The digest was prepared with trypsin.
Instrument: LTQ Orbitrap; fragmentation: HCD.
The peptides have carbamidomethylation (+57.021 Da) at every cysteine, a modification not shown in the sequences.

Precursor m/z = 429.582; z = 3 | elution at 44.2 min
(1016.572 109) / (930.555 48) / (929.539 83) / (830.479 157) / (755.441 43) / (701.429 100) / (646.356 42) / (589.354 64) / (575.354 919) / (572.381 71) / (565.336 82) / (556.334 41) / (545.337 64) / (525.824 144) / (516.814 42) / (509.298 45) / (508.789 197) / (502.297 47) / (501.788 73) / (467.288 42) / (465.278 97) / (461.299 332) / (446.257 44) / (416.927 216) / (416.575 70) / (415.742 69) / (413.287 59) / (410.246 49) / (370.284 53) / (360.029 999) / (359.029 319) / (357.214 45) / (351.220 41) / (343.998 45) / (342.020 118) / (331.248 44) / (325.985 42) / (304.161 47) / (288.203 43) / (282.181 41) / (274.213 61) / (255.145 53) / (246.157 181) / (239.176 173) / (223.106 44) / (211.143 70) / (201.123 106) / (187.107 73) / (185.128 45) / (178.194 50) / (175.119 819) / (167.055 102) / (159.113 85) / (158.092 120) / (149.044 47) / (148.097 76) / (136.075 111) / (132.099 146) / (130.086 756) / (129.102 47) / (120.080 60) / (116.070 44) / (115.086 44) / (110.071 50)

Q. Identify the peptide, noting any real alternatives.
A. [Dimethyl]-ELSVEEQIK[Dimethyl]R (probable)

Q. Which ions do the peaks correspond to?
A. 130.086 -> a1, 158.092 -> y1-NH3, 175.119 -> y1, 331.248 -> y2, 351.220 -> y5^2+, 415.742 -> y6^2+, 465.278 -> y7^2+, 508.789 -> y8^2+, 556.334 -> y9-H2O^2+, 565.336 -> y9^2+, 572.381 -> y4, 701.429 -> y5, 830.479 -> y6, 929.539 -> y7, 1016.572 -> y8

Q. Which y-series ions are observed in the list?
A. y1, y2, y4, y5, y6, y7, y8 and y9.

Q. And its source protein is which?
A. LIM domain and actin-binding protein 1 (Lima1, Q9ERG0), residues 733 to 742.

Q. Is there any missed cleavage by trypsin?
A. It has none.